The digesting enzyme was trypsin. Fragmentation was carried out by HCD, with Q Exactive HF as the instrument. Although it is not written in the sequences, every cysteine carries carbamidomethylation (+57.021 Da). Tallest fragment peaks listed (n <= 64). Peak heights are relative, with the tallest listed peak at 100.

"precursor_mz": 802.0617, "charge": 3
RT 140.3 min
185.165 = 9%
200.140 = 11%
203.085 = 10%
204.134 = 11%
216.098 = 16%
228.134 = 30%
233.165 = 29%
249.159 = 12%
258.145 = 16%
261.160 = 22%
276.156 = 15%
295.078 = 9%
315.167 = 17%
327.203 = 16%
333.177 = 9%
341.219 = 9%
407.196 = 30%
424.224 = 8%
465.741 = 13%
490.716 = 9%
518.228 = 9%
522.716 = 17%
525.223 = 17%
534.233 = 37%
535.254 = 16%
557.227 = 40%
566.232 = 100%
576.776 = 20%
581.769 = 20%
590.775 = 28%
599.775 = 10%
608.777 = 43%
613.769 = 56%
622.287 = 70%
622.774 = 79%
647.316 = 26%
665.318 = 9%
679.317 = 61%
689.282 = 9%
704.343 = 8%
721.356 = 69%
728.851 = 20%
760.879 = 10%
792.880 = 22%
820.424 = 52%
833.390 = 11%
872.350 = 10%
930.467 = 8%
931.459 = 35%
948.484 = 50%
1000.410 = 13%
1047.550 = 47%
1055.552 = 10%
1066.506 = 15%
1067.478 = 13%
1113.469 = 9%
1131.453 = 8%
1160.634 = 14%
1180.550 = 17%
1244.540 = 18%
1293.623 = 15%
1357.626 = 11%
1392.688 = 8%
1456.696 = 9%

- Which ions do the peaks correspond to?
  276.156 -> y2 +EK, 407.196 -> y3 +M, 535.254 -> y4 +Q, 622.287 -> y5 +S, 721.356 -> y6 +V, 820.424 -> y7 +V, 948.484 -> y8 +Q, 1047.550 -> y9 +V, 1160.634 -> y10 +L, 1055.552 -> y18++, 295.078 -> b2 +M[Oxidation]M[Oxidation], 689.282 -> b5 +HTR, 522.716 -> b8++ +PEE, 1131.453 -> b9 +S, 566.232 -> b9++, 1244.540 -> b10 +L, 622.774 -> b10++, 1357.626 -> b11 +L, 679.317 -> b11++, 1456.696 -> b12 +V, 728.851 -> b12++, 792.880 -> b13++ +Q, 258.145 -> y2-H2O, 518.228 -> y4-NH3, 930.467 -> y8-H2O, 931.459 -> y8-NH3, 465.741 -> y8-H2O++, 557.227 -> b9-H2O++, 1180.550 -> b10-CH4SO, 613.769 -> b10-H2O++, 1293.623 -> b11-CH4SO, 1392.688 -> b12-CH4SO, 200.140 -> internal-VQ-CO, 216.098 -> internal-SQ, 228.134 -> internal-VQ, 315.167 -> internal-VSQ, 327.203 -> internal-VQV, 341.219 -> internal-LVQ

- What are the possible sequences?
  {"M[Oxidation]M[Oxidation]HTRPEESLLVQVVSQMEK": "99%"}
Likely also present: NYQHEAEQLQESLEEEIEGK/3 at m/z 801.71, with 204.134 -> y2, 333.177 -> y3, 704.343 -> y6, 833.390 -> y7, 872.350 -> b7, 1000.410 -> b8